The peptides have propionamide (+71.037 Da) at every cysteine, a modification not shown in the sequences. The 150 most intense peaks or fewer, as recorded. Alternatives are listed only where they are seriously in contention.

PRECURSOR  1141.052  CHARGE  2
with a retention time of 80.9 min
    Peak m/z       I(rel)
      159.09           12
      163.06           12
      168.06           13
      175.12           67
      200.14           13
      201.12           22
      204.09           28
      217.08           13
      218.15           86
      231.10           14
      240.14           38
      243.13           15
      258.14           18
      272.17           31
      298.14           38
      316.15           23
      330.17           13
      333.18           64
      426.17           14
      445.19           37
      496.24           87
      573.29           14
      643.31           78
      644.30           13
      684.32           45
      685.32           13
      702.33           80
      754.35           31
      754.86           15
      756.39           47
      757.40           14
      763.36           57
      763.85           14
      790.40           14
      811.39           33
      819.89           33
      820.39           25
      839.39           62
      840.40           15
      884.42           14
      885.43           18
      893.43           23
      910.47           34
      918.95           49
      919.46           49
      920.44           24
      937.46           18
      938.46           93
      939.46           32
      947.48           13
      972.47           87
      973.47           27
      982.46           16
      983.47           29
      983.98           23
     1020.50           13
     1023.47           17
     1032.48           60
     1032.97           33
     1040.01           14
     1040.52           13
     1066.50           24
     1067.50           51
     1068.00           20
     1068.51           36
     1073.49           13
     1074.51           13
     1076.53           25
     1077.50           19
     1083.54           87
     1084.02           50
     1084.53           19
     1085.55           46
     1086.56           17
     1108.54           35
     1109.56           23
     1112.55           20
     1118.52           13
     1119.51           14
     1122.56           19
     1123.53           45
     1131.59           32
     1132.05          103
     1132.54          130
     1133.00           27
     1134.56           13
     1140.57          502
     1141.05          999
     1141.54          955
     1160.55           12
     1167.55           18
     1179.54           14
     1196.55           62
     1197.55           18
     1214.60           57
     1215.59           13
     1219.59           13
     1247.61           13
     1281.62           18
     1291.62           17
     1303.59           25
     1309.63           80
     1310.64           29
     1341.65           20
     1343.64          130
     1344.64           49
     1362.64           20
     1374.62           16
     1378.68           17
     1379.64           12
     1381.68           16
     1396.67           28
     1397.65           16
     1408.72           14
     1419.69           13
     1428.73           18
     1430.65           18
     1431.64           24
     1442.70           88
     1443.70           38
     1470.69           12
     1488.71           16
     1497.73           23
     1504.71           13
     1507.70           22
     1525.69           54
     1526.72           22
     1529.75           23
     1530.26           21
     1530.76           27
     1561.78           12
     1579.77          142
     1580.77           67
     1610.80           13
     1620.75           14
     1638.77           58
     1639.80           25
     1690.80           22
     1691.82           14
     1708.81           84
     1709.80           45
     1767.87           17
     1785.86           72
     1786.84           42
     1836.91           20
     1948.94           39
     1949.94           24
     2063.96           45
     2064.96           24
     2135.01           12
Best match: DSIEKEHVEEISELFYDAK, 99%
Mods: none | Theoretical neutral mass: 2280.0798 Da | Matched intensity: 75% | Bonds covered: 18 of 18 | Neutral mass: 2280.089 Da
Fragment matches: y2 at 218.15, y3 at 333.18, y4 at 496.24, y5 at 643.31, y6 at 756.39, y7 at 885.43, y8 at 972.47, y9 at 1085.55, y10 at 1214.60, y11 at 1343.64, y12 at 1442.70, y13 at 1579.77, y13²⁺ at 790.40, y14 at 1708.81, y15 at 1836.91, y15²⁺ at 918.95, y16²⁺ at 983.47, y17²⁺ at 1040.01, y18²⁺ at 1083.54, b3 at 316.15, b4 at 445.19, b5 at 573.29, b6 at 702.33, b7 at 839.39, b8 at 938.46, b9 at 1067.50, b10 at 1196.55, b11 at 1309.63, b12 at 1396.67, b13 at 1525.69, b13²⁺ at 763.36, b14 at 1638.77, b14²⁺ at 819.89, b15 at 1785.86, b15²⁺ at 893.43, b16 at 1948.94, b17 at 2063.96, b17²⁺ at 1032.48, b18 at 2135.01, y2-H2O at 200.14, y2-NH3 at 201.12, y13-H2O at 1561.78, y14-H2O at 1690.80, y18-H2O²⁺ at 1074.51, b3-H2O at 298.14, b6-H2O at 684.32, b8-H2O at 920.44, b10-NH3 at 1179.54, b11-H2O at 1291.62, b12-NH3 at 1379.64, b13-H2O at 1507.70, b13-H2O²⁺ at 754.35, b14-H2O at 1620.75, b14-NH3²⁺ at 811.39, b15-H2O at 1767.87, b15-H2O²⁺ at 884.42, b17-H2O²⁺ at 1023.47, a8 at 910.47, a14 at 1610.80, p-H2O²⁺ at 1132.05, p-NH3²⁺ at 1132.54, p²⁺ at 1141.05, internal SE at 217.08, internal EK-H2O at 240.14, internal IE at 243.13, internal EK at 258.14, internal SIE at 330.17, internal FYD at 426.17, y6 iso1 at 757.40, b13²⁺ iso1 at 763.85, b14²⁺ iso1 at 820.39, y15²⁺ iso1 at 919.46, b8 iso1 at 939.46, y8 iso1 at 973.47, y16²⁺ iso1 at 983.98, b17²⁺ iso1 at 1032.97, y17²⁺ iso1 at 1040.52, b9 iso1 at 1068.51, y9 iso1 at 1086.56, p²⁺ iso1 at 1141.54, b10 iso1 at 1197.55, y10 iso1 at 1215.59, b11 iso1 at 1310.64, y11 iso1 at 1344.64, y12 iso1 at 1443.70, y13 iso1 at 1580.77, b16 iso1 at 1949.94, b17 iso1 at 2064.96

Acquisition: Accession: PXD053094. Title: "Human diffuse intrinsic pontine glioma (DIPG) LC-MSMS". Sample: Homo sapiens. The sample: material: anti-Flag immunoprecipitate from whole-cell lysate; extract: Flag affinity pull-down, SDS-PAGE gel bands. The proteins had been digested by trypsin. Tandem mass spectra were obtained on Q Exactive HF by means of HCD fragmentation.